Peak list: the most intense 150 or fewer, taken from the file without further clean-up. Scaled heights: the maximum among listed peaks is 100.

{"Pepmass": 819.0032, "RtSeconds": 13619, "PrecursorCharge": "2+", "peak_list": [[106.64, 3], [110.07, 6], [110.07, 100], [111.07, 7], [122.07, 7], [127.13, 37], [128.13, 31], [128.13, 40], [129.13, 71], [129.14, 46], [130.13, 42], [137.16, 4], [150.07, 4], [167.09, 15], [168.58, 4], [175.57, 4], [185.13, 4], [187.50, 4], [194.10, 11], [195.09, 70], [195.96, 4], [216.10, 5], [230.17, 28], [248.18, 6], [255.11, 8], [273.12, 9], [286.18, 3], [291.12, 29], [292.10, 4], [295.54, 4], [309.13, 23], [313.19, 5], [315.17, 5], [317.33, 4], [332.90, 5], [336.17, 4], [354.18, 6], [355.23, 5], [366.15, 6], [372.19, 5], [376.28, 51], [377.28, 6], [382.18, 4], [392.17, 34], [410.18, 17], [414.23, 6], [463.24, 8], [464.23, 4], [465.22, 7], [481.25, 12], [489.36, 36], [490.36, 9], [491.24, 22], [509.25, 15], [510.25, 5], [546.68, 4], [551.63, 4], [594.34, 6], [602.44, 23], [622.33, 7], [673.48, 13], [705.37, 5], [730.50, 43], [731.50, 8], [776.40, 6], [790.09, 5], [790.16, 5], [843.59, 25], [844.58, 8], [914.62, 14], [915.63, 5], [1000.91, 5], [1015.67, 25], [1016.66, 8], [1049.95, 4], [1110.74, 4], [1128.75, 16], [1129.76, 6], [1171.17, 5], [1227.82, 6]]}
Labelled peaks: 376.28 y1 +K[TMT6plex], 489.36 y2 +L, 602.44 y3 +I, 673.48 y4 +A, 730.50 y5 +G, 843.59 y6 +L, 914.62 y7 +A, 1015.67 y8 +T, 1128.75 y9 +L, 1227.82 y10 +V, 195.09 b2 +HG, 309.13 b3 +N, 410.18 b4 +T, 509.25 b5 +V, 622.33 b6 +L, 1110.74 y9-H2O, 291.12 b3-H2O, 292.10 b3-NH3, 392.17 b4-H2O, 491.24 b5-H2O, 705.37 b7-H2O, 776.40 b8-H2O, 167.09 a2, 382.18 a4, 481.25 a5, 594.34 a6, 185.13 internal AL, 216.10 internal NT, 255.11 internal GNT-H2O, 273.12 internal GNT, 286.18 internal LTA, 313.19 internal ALGA, 315.17 internal NTV, 355.23 internal LGAI, 372.19 internal GNTV, 110.07 Imm-H, 230.17 tag ion, 127.13 reporter ion, 128.13 reporter ion, 128.13 reporter ion, 129.13 reporter ion, 129.14 reporter ion, 130.13 reporter ion, 111.07 Imm-H iso1, 377.28 y1 iso1, 490.36 y2 iso1, 510.25 b5 iso1, 731.50 y5 iso1, 844.58 y6 iso1, 915.63 y7 iso1, 1129.76 y9 iso1
Possible identities:
  HGNTVLTALGAILK[TMT6plex]	near certain
Modifications: a TMT 6/10/11-plex tag on K14 | Molecular formula: C71[13C]4H130N19[15N]O20 | Calculated monoisotopic mass: 1635.9875 Da | Mass error: +2.7 ppm | Matched intensity: 87% | Backbone bonds with an ion: 12 of 13 | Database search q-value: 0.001 | Species: Oryctolagus cuniculus | Precursor neutral mass: 1635.992 Da | Stretches of unproven order: H1-G2

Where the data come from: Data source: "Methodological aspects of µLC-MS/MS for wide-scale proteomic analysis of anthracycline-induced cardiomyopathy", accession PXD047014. Sample species: Oryctolagus cuniculus. Experimental condition: strain: New Zealand White; material: left ventricular myocardium; tmt channels: daunorubicin-treated and saline control, 3 animals each. Digestion was done with trypsin. Instrument: Q Exactive (fragmentation by HCD).